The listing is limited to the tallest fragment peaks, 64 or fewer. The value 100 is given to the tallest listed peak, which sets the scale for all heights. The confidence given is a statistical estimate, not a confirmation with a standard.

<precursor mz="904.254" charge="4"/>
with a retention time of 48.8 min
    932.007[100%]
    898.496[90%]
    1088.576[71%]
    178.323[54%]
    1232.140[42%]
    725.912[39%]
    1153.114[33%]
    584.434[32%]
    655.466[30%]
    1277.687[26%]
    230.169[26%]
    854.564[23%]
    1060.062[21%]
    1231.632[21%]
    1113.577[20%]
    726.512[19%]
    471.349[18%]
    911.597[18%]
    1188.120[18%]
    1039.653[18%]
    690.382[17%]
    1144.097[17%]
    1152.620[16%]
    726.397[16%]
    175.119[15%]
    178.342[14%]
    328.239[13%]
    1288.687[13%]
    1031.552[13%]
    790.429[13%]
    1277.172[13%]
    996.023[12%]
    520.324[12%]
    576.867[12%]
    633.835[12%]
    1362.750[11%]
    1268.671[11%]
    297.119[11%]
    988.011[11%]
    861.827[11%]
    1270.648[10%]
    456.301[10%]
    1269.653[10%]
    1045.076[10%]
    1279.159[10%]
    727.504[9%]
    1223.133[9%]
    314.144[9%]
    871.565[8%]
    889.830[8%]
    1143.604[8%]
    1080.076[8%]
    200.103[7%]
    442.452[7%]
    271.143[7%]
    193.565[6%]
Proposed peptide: K[TMT6plex]ILAAQGQLSAQGGAQPSVEAPAAPRPTATQLTR - 0.99
PTMs: a TMT 6/10/11-plex tag on K1 | Calculated monoisotopic mass: 3612.9903 Da | Bond coverage: 19 of 33 | From protein: Mitochondrial glutamate carrier 1 (SLC25A22, Q9H936) | Organism: Homo sapiens
Peak annotations:
    932.007[100%] <y18 2+>
    898.496[90%] <n/a>
    1088.576[71%] <y22 2+>
    178.323[54%] <n/a>
    1232.140[42%] <y25 2+ 13C>
    725.912[39%] <y14 2+>
    1153.114[33%] <y23 2+ 13C>
    584.434[32%] <b3>
    655.466[30%] <b4>
    1277.687[26%] <b25-NH3 2+>
    230.169[26%] <tag ion>
    854.564[23%] <b6>
    1060.062[21%] <y21 2+>
    1231.632[21%] <y25 2+>
    1113.577[20%] <n/a>
    726.512[19%] <b5>
    471.349[18%] <b2>
    911.597[18%] <b7>
    1188.120[18%] <y24 2+>
    1039.653[18%] <b8>
    690.382[17%] <y13 2+>
    1144.097[17%] <y23-NH3 2+>
    1152.620[16%] <y23 2+>
    726.397[16%] <n/a>
    175.119[15%] <y1>
    178.342[14%] <n/a>
    328.239[13%] <b4 2+>
    1288.687[13%] <n/a>
    1031.552[13%] <y20 2+>
    790.429[13%] <y7>
    1277.172[13%] <n/a>
    996.023[12%] <y19 2+>
    520.324[12%] <b8 2+>
    576.867[12%] <b9 2+>
    633.835[12%] <n/a>
    1362.750[11%] <y13-NH3>
    1268.671[11%] <n/a>
    297.119[11%] <n/a>
    988.011[11%] <n/a>
    861.827[11%] <n/a>
    1270.648[10%] <n/a>
    456.301[10%] <b7 2+>
    1269.653[10%] <n/a>
    1045.076[10%] <n/a>
    1279.159[10%] <y26-H2O 2+>
    727.504[9%] <n/a>
    1223.133[9%] <y25-NH3 2+>
    314.144[9%] <internal-QGQ>
    871.565[8%] <n/a>
    889.830[8%] <n/a>
    1143.604[8%] <y23-H2O 2+>
    1080.076[8%] <y22-NH3 2+>
    200.103[7%] <internal-AQ>
    442.452[7%] <n/a>
    271.143[7%] <n/a>
    193.565[6%] <n/a>

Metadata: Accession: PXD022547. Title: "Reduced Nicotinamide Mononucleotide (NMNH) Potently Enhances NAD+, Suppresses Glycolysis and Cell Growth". The biological source of the sample is Homo sapiens. Recorded for this sample: material: cultured cells. The protease here was trypsin. Instrument and fragmentation method: Orbitrap Fusion Lumos, HCD.